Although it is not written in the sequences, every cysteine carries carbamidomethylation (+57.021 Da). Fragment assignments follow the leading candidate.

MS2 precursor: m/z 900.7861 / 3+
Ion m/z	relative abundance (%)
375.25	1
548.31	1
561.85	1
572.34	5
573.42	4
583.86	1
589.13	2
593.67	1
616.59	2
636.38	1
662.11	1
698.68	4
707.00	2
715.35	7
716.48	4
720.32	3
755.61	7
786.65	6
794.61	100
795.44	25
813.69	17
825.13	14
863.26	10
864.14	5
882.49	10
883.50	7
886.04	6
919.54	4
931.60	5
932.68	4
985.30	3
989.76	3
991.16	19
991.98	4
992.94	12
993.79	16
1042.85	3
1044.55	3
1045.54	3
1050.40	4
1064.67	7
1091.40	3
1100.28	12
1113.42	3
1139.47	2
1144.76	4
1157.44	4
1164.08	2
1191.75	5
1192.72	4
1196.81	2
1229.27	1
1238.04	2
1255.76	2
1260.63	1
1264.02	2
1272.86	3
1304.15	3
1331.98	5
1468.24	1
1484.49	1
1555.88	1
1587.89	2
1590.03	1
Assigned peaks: nothing assigned
Possible peptides: not identified

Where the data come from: Species of origin: Arabidopsis thaliana. The protease used was trypsin. Measurements were performed with LTQ Orbitrap Velos as the instrument. MS2 resolution: low (0.5 m/z tolerance).